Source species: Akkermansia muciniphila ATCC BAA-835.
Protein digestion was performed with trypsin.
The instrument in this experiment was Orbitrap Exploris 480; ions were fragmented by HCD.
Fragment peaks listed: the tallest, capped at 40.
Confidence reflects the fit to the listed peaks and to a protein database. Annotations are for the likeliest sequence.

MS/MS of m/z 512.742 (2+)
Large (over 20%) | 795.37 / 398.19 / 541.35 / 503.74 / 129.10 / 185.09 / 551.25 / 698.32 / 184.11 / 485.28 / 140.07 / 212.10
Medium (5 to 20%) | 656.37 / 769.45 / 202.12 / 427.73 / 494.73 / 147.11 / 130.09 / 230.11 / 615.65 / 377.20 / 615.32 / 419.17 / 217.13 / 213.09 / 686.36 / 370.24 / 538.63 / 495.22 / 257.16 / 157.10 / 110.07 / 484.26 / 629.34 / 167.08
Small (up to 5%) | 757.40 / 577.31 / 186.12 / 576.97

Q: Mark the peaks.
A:
m/z 147.11: y1
m/z 377.20: y3
m/z 551.25: y4
m/z 698.32: y5
m/z 795.37: y6
m/z 398.19: y6^2
m/z 230.11: b2
m/z 129.10: y1-18
m/z 130.09: y1-17
m/z 212.10: b2-18
m/z 213.09: b2-17
m/z 202.12: a2
m/z 503.74: prec-18^2
m/z 419.17: int PFC[Propionamide]

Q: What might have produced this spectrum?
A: QTPFC[Propionamide]TEK
Estimated probability: 90%

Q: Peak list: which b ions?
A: b2.

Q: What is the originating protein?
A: Glycine dehydrogenase (decarboxylating) (gcvP, B2UNH4), residues 458 to 465.